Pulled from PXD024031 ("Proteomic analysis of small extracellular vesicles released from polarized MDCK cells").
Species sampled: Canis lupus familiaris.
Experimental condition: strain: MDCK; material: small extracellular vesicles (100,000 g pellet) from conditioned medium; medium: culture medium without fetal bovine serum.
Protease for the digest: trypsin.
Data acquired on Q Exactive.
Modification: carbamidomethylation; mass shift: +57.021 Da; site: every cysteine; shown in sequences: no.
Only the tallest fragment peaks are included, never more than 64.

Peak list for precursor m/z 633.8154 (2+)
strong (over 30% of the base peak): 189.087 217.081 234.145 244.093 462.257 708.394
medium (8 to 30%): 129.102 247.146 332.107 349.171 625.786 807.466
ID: SEDQVFVIDSK
Reliability: 0.99
Close rivals: -
PTMs: none
Precursor error: +1.8 ppm
Matched intensity: 96%
Backbone bonds with an ion: 7 of 10
From protein: Semaphorin-3C (SEMA3C, A0A8C0MSG3)
Residues: 148-158
Species: Canis lupus
Order taken from the database: S1-E2, F6-V7, S10-K11
Identified fragments:
129.102	y1-H2O
189.087	a2
217.081	b2
234.145	y2
244.093	int. DQ
247.146	int. VF
332.107	b3
349.171	y3
462.257	y4
708.394	y6
807.466	y7